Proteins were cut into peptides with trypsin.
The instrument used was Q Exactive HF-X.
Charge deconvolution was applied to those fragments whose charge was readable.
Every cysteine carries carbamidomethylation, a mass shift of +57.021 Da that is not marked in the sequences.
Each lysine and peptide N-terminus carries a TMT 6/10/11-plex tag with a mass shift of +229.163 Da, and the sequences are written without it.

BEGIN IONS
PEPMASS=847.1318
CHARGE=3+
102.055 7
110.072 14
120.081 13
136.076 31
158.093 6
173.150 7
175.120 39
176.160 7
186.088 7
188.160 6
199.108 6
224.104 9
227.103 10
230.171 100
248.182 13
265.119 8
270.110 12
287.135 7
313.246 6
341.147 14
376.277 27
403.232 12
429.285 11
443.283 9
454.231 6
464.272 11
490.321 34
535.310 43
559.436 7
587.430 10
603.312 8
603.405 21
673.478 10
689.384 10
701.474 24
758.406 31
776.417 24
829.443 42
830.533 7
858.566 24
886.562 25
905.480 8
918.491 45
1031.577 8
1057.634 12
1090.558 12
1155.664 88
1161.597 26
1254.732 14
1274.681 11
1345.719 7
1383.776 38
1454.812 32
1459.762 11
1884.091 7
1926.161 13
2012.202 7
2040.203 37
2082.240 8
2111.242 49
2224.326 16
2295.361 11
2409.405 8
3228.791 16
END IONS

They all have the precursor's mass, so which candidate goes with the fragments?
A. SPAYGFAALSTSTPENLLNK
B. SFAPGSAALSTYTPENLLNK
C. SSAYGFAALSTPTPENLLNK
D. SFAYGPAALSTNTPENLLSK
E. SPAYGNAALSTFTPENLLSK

The answer is B.

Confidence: 0.99
Peaks accounted for: [(102.06, "imm. E"), (120.08, "imm. F"), (136.08, "imm. Y"), (230.17, "cleaved tag"), (287.14, "int GSAA"), (341.15, "int PEN"), (376.28, "y1"), (454.23, "int PENL"), (464.27, "b2"), (490.32, "y2"), (535.31, "b3"), (603.41, "y3"), (689.38, "b5"), (758.41, "b6-18"), (776.42, "b6"), (829.44, "b7-18"), (830.53, "y5"), (918.49, "b8"), (1031.58, "b9")]